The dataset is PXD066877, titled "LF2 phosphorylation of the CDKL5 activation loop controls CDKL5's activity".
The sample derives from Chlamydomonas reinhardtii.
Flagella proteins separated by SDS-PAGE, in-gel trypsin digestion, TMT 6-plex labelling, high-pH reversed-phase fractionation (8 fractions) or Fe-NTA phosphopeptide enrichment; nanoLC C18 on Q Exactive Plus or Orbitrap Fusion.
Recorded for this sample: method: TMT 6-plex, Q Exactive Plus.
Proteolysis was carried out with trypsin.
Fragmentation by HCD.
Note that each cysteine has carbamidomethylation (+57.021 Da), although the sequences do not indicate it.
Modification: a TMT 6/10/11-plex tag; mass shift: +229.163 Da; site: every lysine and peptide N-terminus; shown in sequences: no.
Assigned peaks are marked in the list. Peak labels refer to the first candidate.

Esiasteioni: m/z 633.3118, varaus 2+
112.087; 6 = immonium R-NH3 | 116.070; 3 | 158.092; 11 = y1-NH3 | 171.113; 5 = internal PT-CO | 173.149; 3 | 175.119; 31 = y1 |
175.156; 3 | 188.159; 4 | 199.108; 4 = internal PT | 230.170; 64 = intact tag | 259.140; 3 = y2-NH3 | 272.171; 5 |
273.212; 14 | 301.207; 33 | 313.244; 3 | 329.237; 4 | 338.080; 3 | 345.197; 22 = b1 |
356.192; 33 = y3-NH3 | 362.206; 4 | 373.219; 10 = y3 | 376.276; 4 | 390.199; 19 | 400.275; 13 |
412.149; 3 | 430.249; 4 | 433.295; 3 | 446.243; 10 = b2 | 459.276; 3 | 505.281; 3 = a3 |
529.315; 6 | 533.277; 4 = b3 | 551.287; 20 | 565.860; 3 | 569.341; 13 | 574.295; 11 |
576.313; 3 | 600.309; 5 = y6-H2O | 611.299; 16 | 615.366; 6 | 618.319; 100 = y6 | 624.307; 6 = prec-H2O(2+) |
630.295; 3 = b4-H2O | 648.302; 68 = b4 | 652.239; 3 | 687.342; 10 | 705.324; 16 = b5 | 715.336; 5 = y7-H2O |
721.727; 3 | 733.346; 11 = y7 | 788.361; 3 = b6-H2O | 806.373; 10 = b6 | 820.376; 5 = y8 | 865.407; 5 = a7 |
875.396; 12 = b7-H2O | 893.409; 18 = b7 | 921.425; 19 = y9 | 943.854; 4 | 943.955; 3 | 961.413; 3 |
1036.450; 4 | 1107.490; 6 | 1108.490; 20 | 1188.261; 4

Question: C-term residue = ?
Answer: The residue is arginine (R).

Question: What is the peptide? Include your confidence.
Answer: DTSDGTSPTR, 99%

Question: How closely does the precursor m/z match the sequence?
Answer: From the calculated m/z, 633.3122, an error of -0.6 ppm follows.

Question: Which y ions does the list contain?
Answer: y1, y3, y6, y7, y8 and y9.